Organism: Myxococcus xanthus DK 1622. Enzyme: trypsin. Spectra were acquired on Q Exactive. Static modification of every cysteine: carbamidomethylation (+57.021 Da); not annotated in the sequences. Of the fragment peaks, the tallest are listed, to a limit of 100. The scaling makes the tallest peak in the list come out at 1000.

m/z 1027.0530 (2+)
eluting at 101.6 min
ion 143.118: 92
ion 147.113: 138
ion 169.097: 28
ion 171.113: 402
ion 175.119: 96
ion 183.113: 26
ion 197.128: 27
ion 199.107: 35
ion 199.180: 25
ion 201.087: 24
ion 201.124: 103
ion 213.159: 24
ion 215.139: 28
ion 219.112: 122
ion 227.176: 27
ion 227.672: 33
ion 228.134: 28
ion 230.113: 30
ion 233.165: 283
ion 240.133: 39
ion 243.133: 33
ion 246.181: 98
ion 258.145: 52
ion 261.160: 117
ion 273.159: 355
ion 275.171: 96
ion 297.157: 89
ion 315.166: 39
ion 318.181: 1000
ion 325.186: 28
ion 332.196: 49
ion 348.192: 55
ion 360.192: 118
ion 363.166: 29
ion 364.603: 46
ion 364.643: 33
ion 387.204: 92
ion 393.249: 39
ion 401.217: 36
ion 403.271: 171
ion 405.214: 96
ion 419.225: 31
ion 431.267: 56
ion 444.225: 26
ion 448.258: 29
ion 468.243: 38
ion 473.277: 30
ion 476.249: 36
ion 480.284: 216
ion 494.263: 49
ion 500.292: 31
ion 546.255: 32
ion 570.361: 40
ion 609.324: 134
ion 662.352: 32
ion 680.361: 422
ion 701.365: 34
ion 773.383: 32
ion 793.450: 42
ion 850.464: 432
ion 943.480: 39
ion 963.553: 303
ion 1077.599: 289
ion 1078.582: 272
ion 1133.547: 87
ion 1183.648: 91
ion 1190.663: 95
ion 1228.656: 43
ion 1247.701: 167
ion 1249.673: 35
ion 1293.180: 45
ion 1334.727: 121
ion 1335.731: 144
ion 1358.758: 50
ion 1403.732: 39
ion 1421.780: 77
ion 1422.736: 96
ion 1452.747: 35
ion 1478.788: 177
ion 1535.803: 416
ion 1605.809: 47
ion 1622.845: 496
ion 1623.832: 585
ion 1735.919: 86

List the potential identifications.
VAFISGGSSGINLGIAESFVK (prob. 0.99)

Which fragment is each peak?
a2	143.12
y1	147.11
b2	171.11
internal IS-H2O	183.11
internal AE	201.09
internal IS	201.12
internal AF	219.11
internal IN	228.13
internal FI-CO	233.17
internal ISG-H2O	240.13
y2	246.18
internal ISG	258.15
internal FI	261.16
internal ISGG	315.17
b3	318.18
internal AFI	332.20
internal FIS	348.19
y3	393.25
a4	403.27
internal FISG	405.21
b4	431.27
y4	480.28
b5-H2O	500.29
y5	609.32
y6-H2O	662.35
y6	680.36
b8-H2O	701.37
y7	793.45
y8	850.46
y9	963.55
y10	1077.60
y11	1190.66
y12	1247.70
y13	1334.73
y13 iso1	1335.73
y14	1421.78
y15	1478.79
y16	1535.80
y17-NH3	1605.81
y17	1622.85
y18	1735.92

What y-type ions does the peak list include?
y1, y2, y3, y4, y5, y6, y7, y8, y9, y10, y11, y12, y13, y14, y15, y16, y17 and y18.

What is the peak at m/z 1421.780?
m/z 1421.780 is identified as y14, representing the last 14 residues (SSGINLGIAESFVK), charge 1+.